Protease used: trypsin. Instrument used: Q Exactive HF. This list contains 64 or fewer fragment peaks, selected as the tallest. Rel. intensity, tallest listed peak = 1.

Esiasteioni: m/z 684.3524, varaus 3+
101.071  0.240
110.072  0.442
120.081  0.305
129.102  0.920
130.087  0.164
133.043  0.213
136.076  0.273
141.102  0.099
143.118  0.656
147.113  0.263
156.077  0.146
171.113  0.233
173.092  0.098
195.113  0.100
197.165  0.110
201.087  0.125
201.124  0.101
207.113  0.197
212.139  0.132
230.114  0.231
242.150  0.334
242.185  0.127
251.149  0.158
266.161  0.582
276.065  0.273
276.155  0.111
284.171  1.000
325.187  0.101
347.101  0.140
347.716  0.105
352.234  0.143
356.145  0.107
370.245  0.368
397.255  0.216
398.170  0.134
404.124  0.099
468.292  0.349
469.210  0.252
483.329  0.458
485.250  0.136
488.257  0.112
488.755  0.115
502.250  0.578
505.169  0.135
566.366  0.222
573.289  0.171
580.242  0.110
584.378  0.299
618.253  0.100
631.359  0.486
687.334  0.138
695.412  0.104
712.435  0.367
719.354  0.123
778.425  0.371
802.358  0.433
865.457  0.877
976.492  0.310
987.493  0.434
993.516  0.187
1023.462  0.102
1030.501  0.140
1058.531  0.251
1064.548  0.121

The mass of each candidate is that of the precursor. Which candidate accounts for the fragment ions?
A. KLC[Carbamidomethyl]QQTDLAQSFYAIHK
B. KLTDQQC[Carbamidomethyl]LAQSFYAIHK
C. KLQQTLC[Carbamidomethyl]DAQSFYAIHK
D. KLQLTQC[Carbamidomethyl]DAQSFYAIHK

Answer D: KLQLTQC[Carbamidomethyl]DAQSFYAIHK. Compare the matched b and y ions: 12 for A, 12 for B, 14 for C and 16 for D.

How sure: 99%
Assignments: 101.071 -> immonium Q | 110.072 -> immonium H | 120.081 -> immonium F | 129.102 -> y1-H2O+ | 130.087 -> y1-NH3+ | 133.043 -> immonium C(cam) | 136.076 -> immonium Y | 147.113 -> y1+ | 230.114 -> internal TQ | 242.150 -> internal LQ | 242.185 -> b2+ | 251.149 -> internal IH | 266.161 -> y2-H2O+ | 276.065 -> internal C[Carbamidomethyl]D | 284.171 -> y2+ | 347.101 -> internal C[Carbamidomethyl]DA | 347.716 -> b6-H2O++ | 352.234 -> b3-H2O+ | 370.245 -> b3+ | 397.255 -> y3+ | 398.170 -> internal SFY | 404.124 -> internal QC[Carbamidomethyl]D | 468.292 -> y4+ | 469.210 -> internal SFYA | 483.329 -> b4+ | 485.250 -> b8-H2O++ | 488.257 -> y8-H2O++ | 488.755 -> y8-H2O++ isotope | 505.169 -> internal TQC[Carbamidomethyl]D | 566.366 -> b5-H2O+ | 584.378 -> b5+ | 631.359 -> y5+ | 695.412 -> b6-NH3+ | 712.435 -> b6+ | 778.425 -> y6+ | 865.457 -> y7+ | 976.492 -> y8-NH3+ | 987.493 -> b8+ | 993.516 -> y8+ | 1058.531 -> b9+ | 1064.548 -> y9+